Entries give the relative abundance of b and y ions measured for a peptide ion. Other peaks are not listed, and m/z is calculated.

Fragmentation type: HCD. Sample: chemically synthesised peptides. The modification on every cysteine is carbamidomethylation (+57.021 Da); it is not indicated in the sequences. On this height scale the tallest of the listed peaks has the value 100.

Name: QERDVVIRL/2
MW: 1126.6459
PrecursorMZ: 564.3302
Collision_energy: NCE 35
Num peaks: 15
132.102 6 y1
258.108 3 b2
288.203 13 y2
364.190 5 b6^2
401.287 14 y3
414.210 7 b3
435.780 28 y7^2
498.783 100 b8^2
500.355 25 y4
529.237 30 b4
599.424 31 y5
628.305 18 b5
714.451 23 y6
727.373 48 b6
840.457 28 b7

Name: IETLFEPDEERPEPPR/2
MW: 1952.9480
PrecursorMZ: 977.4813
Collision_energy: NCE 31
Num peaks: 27
175.119 17 y1
243.134 18 b2
272.172 3 y2
344.182 28 b3
369.224 100 y3
457.266 5 b4
505.257 42 y8^2
595.320 23 y5
604.334 3 b5
611.297 66 y10^2
675.818 4 y11^2
733.377 5 b6
749.352 6 y12^2
751.421 10 y6
805.894 5 y13^2
856.418 31 y14^2
880.464 8 y7
920.939 4 y15^2
1009.506 9 y8
1074.499 1 b9
1203.542 3 b10
1221.586 9 y10
1350.628 2 y11
1359.643 6 b11
1456.695 2 b12
1497.697 3 y12
1585.738 32 b13

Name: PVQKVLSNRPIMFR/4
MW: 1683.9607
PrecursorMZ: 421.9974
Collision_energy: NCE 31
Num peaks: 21
175.119 10 y1
197.128 8 b2
227.145 1 b4^2
276.679 8 b5^2
322.187 3 y2
325.187 11 b3
333.221 2 b6^2
410.237 1 y6^2
453.228 3 y3
453.282 9 b4
467.258 9 y7^2
496.954 2 y12^3
510.774 83 y8^2
529.977 9 y13^3
552.350 3 b5
567.316 100 y9^2
616.850 33 y10^2
663.365 10 y5
680.898 24 y11^2
682.398 2 b12^2
744.927 3 y12^2

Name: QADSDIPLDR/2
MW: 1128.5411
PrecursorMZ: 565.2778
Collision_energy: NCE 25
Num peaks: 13
175.119 5 y1
200.103 9 b2
290.146 2 y2
315.130 2 b3
403.230 3 y3
500.283 100 y4
517.189 3 b5
613.367 16 y5
630.273 3 b6
728.394 8 y6
815.426 6 y7
930.453 16 y8
1001.490 3 y9

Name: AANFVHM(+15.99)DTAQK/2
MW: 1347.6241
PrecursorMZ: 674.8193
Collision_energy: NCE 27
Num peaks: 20
147.113 38 y1
257.124 55 b3
275.171 17 y2
346.208 13 y3
404.193 38 b4
423.692 12 y7^2
447.256 42 y4
503.261 19 b5
546.761 27 y9^2
562.283 10 y5
603.782 74 y10^2
640.320 20 b6
709.319 22 y6
846.377 100 y7
902.383 21 b8
945.446 44 y8
1003.430 15 b9
1074.467 25 b10
1092.514 16 y9
1202.526 28 b11